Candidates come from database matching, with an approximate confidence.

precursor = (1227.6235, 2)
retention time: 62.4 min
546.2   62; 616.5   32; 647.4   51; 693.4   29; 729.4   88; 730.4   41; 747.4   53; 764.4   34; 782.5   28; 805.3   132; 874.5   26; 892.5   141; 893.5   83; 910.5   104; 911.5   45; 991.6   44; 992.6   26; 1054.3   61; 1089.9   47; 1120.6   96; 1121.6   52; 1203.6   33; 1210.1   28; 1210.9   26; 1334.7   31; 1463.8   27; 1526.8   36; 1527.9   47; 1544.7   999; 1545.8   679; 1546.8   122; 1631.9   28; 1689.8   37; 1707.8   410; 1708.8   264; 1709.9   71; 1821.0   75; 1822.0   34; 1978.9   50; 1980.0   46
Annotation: 546.2 -> y6, 616.5 -> b6-H2O, 647.4 -> y7, 729.4 -> b7-H2O, 747.4 -> b7, 805.3 -> y9, 892.5 -> b8-H2O, 910.5 -> b8, 911.5 -> b8 isotope, 991.6 -> y11, 992.6 -> y11 isotope, 1054.3 -> y21^2+, 1089.9 -> y22^2+, 1120.6 -> y12, 1121.6 -> y12 isotope, 1203.6 -> b11-H2O, 1334.7 -> b12, 1463.8 -> b13, 1526.8 -> y16-H2O, 1527.9 -> y16-NH3, 1544.7 -> y16, 1545.8 -> y16 isotope, 1631.9 -> b15-H2O, 1689.8 -> y17-H2O, 1707.8 -> y17, 1708.8 -> y17 isotope, 1821.0 -> y18, 1822.0 -> y18 isotope, 1978.9 -> y20, 1980.0 -> y20 isotope
Ranking:
1. YLAQGTLYPDVIESVSATGSPSAK, 90%
Modified residues: none
Monoisotopic mass: 2453.2326 Da
Precursor mass error: -0.1 ppm
Matched intensity: 89%
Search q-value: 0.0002
Order not fixed by the main ion series: Y1-L2, G5-T6, P9-I12, S14-V15, S16-A17, G19-K24

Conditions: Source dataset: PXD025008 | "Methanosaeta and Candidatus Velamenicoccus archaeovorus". Differential ultracentrifugation (10 000 S and 100 S), protein extraction, SDS-PAGE with 10 slices per lane, in-gel trypsin digestion, C18 ZipTip cleanup, Easy-nLC II nano-HPLC with LTQ Orbitrap Velos MS/MS. Proteins were subjected to digestion with trypsin. MS instrument: LTQ Orbitrap Velos | fragmentation: CID. MS2 resolution: low (0.5 m/z tolerance).